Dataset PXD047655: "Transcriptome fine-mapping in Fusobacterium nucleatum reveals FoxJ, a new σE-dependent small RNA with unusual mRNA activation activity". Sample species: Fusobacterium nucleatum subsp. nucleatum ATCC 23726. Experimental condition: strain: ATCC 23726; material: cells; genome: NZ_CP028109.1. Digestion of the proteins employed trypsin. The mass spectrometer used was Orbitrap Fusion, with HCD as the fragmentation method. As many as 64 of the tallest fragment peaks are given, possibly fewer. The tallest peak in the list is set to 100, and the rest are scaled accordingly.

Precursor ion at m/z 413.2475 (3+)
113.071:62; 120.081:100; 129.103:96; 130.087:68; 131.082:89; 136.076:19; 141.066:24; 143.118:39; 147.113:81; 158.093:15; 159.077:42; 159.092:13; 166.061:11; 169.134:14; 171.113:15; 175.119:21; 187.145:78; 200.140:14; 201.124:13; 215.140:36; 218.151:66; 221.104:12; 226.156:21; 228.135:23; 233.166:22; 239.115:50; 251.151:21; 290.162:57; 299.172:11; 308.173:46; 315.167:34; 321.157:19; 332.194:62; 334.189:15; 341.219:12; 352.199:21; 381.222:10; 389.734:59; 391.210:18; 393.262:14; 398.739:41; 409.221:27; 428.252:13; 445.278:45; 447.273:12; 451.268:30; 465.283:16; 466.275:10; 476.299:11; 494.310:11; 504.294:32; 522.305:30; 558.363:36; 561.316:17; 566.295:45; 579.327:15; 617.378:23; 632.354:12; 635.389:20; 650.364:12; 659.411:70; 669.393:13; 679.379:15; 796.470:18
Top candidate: GTIGLHTLLNAK (confidence 99%)
Modified residues: none
Elemental formula: C55H96N16O16
Monoisotopic mass: 1236.7190 Da
Precursor error: +1.3 ppm
Backbone bonds with an ion: 8 of 11
Protein's organism: Fusobacterium nucleatum
Annotated peaks: y1-18 (129.103), a2 (131.082), y1 (147.113), int(TI-28) (187.145), y6 (659.411), y1-17 (130.087), y2 (218.151), y3 (332.194), y7-18^2 (389.734), int(HT) (239.115), int(GLH) (308.173), y4 (445.278), b2 (159.077), y7^2 (398.739), int(IG-28) (143.118), int(TI) (215.140), y5 (558.363), y3-17 (315.167), int(GLHT) (409.221), b2-18 (141.066), int(LN) (228.135), int(LHT) (352.199), int(LH) (251.151), y7 (796.470), b6-18 (561.316), int(LHTL) (465.283), int(LHT-18) (334.189), int(IG) (171.113), b6 (579.327), y2-18 (200.140), y2-17 (201.124), y4-17 (428.252), int(LLN) (341.219), int(HT-18) (221.104), int(LNA) (299.172)